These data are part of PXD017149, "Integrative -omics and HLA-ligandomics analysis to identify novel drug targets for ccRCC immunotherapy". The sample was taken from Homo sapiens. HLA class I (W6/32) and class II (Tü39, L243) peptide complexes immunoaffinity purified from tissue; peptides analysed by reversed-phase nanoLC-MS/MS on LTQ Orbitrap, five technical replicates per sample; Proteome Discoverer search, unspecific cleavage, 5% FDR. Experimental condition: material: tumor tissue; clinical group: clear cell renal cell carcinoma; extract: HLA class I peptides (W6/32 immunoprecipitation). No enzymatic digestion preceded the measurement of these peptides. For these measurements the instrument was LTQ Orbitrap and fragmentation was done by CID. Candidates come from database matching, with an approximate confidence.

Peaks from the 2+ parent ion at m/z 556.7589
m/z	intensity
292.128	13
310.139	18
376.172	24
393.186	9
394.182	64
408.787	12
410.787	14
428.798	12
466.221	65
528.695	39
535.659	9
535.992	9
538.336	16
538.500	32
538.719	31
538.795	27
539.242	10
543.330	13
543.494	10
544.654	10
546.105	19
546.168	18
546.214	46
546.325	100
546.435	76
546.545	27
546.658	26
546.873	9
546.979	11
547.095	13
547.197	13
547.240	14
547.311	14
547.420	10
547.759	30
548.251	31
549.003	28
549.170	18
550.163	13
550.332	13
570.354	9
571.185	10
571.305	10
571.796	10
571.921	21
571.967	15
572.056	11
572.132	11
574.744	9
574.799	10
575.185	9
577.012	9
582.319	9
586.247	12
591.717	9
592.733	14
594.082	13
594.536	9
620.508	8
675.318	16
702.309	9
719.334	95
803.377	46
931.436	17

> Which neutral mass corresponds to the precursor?
Computed: 1111.503 Da. Method: (m/z − 1.00728) × 2.

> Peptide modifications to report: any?
No, there is none to report.

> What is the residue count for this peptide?
9 residues.

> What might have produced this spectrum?
HQQPPSQQY
Confidence in the match: 99%

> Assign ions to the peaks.
m/z 310.139: y2
m/z 719.334: y6
m/z 394.182: b3
m/z 675.318: b6
m/z 803.377: b7
m/z 931.436: b8
m/z 466.221: b8(2+)
m/z 292.128: y2-H2O
m/z 702.309: y6-NH3
m/z 376.172: b3-H2O
m/z 393.186: b7-H2O(2+)